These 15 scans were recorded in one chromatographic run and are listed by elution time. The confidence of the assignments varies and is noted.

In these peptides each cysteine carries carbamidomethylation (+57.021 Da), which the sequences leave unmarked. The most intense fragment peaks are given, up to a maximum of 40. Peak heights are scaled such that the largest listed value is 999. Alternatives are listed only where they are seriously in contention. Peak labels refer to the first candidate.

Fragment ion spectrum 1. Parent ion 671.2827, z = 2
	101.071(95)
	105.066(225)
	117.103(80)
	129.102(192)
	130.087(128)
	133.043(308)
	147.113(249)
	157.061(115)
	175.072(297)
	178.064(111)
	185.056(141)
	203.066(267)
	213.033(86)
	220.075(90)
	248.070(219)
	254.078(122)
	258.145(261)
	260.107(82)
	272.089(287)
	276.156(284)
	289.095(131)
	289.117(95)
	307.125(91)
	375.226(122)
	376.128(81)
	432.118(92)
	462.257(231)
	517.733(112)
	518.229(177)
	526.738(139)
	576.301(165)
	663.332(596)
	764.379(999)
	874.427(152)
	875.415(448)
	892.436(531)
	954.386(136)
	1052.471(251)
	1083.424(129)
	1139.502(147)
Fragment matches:
764.379  y7
663.332  y6
892.436  y8
875.415  y8-NH3
133.043  C(cam) immonium
175.072  a2
272.089  b3-H2O
276.156  y2
203.066  b2
258.145  y2-H2O
1052.471  y9
147.113  y1
462.257  y4
248.070  SC internal
129.102  y1-H2O
518.229  y9-NH3(2+)
576.301  y5
874.427  y8-H2O
1139.502  y10
185.056  b2-H2O
526.738  y9(2+)
289.095  CQ internal
130.087  y1-NH3
375.226  y3
517.733  y9-H2O(2+)
289.117  SNS internal
101.071  Q immonium
432.118  b4-H2O
220.075  SC-CO internal
376.128  SCQ internal
Putative peptide: DSSCQTSNSVEK
Certainty: very strong, 99%

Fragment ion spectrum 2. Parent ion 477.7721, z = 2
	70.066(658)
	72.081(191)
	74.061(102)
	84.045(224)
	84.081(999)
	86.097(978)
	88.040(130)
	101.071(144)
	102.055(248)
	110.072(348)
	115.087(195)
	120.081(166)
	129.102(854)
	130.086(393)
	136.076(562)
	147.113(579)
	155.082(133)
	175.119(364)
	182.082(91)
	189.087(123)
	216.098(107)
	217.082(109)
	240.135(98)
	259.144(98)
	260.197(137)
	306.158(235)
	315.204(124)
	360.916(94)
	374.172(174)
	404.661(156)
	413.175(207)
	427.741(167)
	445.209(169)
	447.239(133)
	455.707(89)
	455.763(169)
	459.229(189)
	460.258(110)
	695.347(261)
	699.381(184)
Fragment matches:
84.081  K-NH3 immonium
86.097  L/I immonium
129.102  y1-H2O
70.066  P immonium
147.113  y1
130.086  y1-NH3
695.347  b6
102.055  E immonium
84.045  E-H2O immonium
260.197  y2
74.061  a1
Putative peptide: TPRPNELK
Certainty: strong, 90%

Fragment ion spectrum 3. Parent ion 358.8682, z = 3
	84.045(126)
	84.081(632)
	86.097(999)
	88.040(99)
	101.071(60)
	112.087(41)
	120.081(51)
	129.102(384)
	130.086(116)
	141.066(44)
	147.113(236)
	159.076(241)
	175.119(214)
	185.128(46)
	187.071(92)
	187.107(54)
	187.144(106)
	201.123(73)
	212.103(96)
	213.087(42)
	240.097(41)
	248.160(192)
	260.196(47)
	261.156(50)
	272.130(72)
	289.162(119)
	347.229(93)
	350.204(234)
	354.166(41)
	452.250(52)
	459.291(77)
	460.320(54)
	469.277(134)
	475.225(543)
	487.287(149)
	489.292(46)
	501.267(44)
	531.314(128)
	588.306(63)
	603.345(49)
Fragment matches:
86.097  L/I immonium
84.081  K-NH3 immonium
475.225  y4
175.119  y1
487.287  b5
469.277  b5-H2O
289.162  y2
88.040  D immonium
459.291  a5
588.306  y5
112.087  R-NH3 immonium
Putative peptide: KVTGTLDANR
Certainty: strong, 90%

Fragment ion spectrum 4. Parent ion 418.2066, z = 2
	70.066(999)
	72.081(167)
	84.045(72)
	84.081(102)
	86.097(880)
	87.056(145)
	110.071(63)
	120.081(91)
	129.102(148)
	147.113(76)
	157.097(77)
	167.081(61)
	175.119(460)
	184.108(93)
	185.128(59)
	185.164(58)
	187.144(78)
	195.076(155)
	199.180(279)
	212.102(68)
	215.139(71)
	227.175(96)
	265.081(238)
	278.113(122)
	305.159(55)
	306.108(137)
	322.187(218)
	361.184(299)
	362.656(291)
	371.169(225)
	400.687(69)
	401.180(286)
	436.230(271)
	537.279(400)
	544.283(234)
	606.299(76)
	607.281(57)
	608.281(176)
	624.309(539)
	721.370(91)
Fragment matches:
70.066  P immonium
624.309  y5
175.119  y1
537.279  y4
361.184  y6(2+)
436.230  y3
322.187  y2
195.076  b2-NH3
87.056  a1
184.108  a2
120.081  F immonium
606.299  y5-H2O
212.102  b2
607.281  y5-NH3
305.159  y2-NH3
Putative peptide: NPSTNFR
Certainty: very strong, 99%

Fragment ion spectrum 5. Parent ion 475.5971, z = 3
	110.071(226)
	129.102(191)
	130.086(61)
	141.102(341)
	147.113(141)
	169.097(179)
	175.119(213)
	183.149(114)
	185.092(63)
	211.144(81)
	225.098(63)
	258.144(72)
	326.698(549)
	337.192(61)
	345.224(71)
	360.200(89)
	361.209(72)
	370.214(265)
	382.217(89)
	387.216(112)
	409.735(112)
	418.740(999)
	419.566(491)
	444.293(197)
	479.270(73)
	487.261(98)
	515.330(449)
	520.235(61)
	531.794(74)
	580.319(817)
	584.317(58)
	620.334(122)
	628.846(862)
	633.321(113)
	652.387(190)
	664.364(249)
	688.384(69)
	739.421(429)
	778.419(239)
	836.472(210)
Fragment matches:
628.846  y12(2+)
580.319  y11(2+)
419.566  y12(3+)
141.102  a2
664.364  y13(2+)
778.419  y8
175.119  y1
169.097  b2
620.334  y12-NH3(2+)
387.216  y11(3+)
487.261  y5
382.217  PQR internal
531.794  y10(2+)
479.270  PPQR internal
584.317  y6
Putative peptide: PAPPQRPPPPSGAR
Certainty: strong, 90%

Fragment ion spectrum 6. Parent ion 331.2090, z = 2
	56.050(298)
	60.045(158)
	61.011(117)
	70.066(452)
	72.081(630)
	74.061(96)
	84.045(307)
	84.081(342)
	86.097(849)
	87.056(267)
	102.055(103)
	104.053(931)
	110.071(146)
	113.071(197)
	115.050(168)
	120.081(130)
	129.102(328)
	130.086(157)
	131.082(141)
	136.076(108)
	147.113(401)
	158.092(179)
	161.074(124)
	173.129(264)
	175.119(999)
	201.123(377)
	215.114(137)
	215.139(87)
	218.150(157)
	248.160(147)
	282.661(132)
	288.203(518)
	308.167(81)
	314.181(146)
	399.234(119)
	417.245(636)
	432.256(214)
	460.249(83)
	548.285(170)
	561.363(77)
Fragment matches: no assignments
Putative peptide: no reliable match

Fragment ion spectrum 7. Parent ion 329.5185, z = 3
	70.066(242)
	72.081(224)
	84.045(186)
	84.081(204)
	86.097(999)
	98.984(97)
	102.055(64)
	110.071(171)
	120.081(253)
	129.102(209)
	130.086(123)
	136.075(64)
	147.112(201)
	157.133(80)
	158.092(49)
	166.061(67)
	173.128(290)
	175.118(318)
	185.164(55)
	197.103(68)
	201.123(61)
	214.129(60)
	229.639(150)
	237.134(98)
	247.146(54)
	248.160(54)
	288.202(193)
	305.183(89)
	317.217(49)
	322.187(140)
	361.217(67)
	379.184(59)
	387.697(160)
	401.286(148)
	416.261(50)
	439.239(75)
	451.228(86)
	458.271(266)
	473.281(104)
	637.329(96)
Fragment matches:
86.097  L/I immonium
120.081  F immonium
72.081  V immonium
129.102  y1-H2O
84.081  K-NH3 immonium
147.112  y1
110.071  H immonium
387.697  y7(2+)
130.086  y1-NH3
237.134  VH internal
637.329  y6
305.183  y3
379.184  y7-NH3(2+)
185.164  a2
248.160  y2
Putative peptide: LVHANFGTK
Certainty: very strong, 99%

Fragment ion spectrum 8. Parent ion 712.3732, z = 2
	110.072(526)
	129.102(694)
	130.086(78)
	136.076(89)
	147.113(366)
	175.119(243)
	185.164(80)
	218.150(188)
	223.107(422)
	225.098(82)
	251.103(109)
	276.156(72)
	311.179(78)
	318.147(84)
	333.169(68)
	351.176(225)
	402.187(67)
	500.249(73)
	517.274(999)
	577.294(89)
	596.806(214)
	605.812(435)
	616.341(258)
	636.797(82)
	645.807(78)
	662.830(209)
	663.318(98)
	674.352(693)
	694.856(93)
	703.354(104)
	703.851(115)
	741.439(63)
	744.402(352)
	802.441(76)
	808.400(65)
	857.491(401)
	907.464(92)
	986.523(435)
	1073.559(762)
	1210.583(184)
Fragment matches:
517.274  y5
1073.559  y10
110.072  H immonium
605.812  y11(2+)
986.523  y9
857.491  y8
744.402  y7
616.341  y6
175.119  y1
351.176  b3
596.806  b11(2+)
662.830  y12(2+)
703.851  precursor-NH3(2+)
703.354  precursor-H2O(2+)
663.318  b6-NH3
907.464  b8
225.098  HS internal
500.249  y5-NH3
333.169  b3-H2O
808.400  b7
Putative peptide: VNHSELQVPTSGR
Certainty: strong, 90%

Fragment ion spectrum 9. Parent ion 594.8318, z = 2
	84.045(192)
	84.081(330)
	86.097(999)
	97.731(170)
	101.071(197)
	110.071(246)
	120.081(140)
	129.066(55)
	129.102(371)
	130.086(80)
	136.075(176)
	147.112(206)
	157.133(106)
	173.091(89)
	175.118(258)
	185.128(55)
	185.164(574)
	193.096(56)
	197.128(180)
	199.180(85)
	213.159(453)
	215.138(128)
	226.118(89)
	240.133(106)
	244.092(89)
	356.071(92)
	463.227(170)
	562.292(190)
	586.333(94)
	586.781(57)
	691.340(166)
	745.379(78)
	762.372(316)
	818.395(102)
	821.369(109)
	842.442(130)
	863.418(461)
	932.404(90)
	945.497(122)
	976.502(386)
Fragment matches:
86.097  L/I immonium
185.164  a2
863.418  y9
213.159  b2
976.502  y10
762.372  y8
175.118  y1
84.045  E-H2O immonium
562.292  y6
197.128  LT-H2O internal
463.227  y5
691.340  y7
215.138  LT internal
173.091  TA internal
Putative peptide: VILTAEVSGGSR
Certainty: very strong, 99%

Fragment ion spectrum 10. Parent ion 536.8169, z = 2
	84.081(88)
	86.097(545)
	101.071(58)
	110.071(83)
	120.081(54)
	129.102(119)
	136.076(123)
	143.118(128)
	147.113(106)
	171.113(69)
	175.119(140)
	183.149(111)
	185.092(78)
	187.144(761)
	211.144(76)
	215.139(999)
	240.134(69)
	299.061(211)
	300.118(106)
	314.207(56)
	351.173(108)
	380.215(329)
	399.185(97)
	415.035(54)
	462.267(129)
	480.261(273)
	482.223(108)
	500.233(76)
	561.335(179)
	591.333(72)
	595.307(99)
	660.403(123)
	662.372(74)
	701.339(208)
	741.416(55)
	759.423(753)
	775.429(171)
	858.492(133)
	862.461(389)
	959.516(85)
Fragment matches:
215.139  b2
187.144  a2
759.423  y7
86.097  L/I immonium
380.215  y7(2+)
858.492  y8
129.102  y1-H2O
147.113  y1
399.185  PATE internal
84.081  K-NH3 immonium
500.233  PATET internal
662.372  y6
591.333  y5
314.207  b3
741.416  y7-H2O
Putative peptide: TLVPATETIK
Certainty: very strong, 99%
Likely also present: LPSDVVTSVR/2 at m/z 536.80, with y1 175.119, b2 211.144, y4 462.267, y5 561.335, y6 660.403, y7 775.429, y8 862.461, y9 959.516

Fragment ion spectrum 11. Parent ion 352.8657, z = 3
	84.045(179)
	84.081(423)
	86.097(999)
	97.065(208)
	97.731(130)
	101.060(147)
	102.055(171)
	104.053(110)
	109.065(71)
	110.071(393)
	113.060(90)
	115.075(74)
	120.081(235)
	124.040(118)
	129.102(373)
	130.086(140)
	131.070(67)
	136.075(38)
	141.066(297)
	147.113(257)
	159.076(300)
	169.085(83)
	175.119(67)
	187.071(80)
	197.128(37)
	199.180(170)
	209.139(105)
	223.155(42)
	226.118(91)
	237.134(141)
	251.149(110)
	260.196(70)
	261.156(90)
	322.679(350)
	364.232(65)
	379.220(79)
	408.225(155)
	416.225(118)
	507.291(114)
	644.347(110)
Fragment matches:
86.097  L/I immonium
84.081  K-NH3 immonium
110.071  H immonium
129.102  y1-H2O
322.679  y5(2+)
159.076  a2
147.113  y1
120.081  F immonium
84.045  E-H2O immonium
102.055  E immonium
408.225  y3
237.134  HV internal
130.086  y1-NH3
507.291  y4
644.347  y5
251.149  IH internal
209.139  HV-CO internal
261.156  y2
187.071  b2
379.220  y6(2+)
364.232  LIH internal
223.155  IH-CO internal
Putative peptide: GELIHVFNK
Certainty: very strong, 99%

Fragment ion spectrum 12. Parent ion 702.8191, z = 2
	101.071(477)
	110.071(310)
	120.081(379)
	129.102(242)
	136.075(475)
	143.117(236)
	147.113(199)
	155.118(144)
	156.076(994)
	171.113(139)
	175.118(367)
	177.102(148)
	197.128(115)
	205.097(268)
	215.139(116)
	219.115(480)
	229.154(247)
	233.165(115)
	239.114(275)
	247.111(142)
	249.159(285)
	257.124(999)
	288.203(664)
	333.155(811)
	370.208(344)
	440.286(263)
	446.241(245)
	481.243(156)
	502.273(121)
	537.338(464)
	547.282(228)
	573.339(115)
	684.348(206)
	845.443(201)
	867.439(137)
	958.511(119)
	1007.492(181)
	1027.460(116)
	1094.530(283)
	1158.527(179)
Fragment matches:
219.115  a2
136.075  Y immonium
175.118  y1
1094.530  y10-CH4SO
1007.492  y9-CH4SO
1158.527  y10
247.111  b2
867.439  y7
573.339  y5
Putative peptide: M[Oxidation]VSGM[Oxidation]YMGELVR
Certainty: strong, 90%

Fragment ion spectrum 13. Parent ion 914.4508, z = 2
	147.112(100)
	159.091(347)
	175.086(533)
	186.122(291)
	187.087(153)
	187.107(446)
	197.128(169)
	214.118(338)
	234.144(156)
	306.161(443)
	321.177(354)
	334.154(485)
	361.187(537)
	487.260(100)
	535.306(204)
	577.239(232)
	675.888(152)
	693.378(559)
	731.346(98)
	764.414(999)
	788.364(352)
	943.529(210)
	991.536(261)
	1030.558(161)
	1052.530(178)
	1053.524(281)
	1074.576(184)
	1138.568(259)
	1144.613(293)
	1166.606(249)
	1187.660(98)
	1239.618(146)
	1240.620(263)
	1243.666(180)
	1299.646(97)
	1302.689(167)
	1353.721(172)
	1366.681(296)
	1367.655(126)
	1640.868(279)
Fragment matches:
764.414  y8
693.378  y7
334.154  b2
306.161  a2
321.177  y3
159.091  W immonium
1366.681  y13
991.536  y10
1138.568  y11
577.239  b4
535.306  y5
1074.576  y11-CH4SO
1302.689  y13-CH4SO
234.144  y2
147.112  y1
1187.660  y12-CH4SO
Putative peptide: FWQDLM[Oxidation]NIAGTTLSSK
Certainty: very strong, 99%

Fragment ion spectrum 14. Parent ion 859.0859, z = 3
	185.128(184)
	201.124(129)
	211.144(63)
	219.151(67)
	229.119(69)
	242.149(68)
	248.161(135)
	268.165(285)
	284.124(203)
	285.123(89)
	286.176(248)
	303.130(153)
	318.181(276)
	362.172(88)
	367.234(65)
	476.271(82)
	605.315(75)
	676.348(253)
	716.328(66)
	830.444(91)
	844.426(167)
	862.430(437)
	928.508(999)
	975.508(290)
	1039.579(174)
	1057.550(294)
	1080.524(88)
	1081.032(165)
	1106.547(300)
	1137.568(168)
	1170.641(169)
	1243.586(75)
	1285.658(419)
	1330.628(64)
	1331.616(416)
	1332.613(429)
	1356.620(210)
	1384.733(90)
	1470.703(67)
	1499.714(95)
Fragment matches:
862.430  y7
1106.547  y9
975.508  y8
676.348  y6
1356.620  b13
284.124  PEG internal
844.426  b8
1081.032  y19(2+)+i
303.130  b3
248.161  y2
285.123  b3-H2O
1080.524  y19(2+)
476.271  y4
605.315  y5
Putative peptide: SSQLNSARPEGDNIMIWAEEVTK
Certainty: very strong, 99%

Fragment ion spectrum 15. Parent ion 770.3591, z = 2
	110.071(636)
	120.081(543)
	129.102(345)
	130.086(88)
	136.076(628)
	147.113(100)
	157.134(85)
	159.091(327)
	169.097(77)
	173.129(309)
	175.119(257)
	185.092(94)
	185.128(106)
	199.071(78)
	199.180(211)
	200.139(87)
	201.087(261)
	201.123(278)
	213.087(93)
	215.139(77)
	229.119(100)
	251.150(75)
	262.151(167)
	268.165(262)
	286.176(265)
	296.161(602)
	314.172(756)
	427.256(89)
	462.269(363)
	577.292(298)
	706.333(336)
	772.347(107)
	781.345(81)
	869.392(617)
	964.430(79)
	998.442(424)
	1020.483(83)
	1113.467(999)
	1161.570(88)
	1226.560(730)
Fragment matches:
1113.467  y9
314.172  b3
1226.560  y10
136.076  Y immonium
869.392  y7
296.161  b3-H2O
998.442  y8
462.269  y4
706.333  y6
173.129  SI-CO internal
577.292  y5
201.123  SI internal
286.176  a3
201.087  b2
175.119  y1
262.151  y2
229.119  LD internal
427.256  b4
Putative peptide: [Acetyl]-ASILDEYEDSLSR
Certainty: very strong, 99%

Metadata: The sample originates from Mus musculus. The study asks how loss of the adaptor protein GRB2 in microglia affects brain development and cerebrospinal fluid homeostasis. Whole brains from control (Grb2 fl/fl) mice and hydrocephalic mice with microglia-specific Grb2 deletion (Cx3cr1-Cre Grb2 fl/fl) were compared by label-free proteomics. Digestion of the proteins employed trypsin. The fragmentation method was HCD, and the measurements were made on Q Exactive Plus.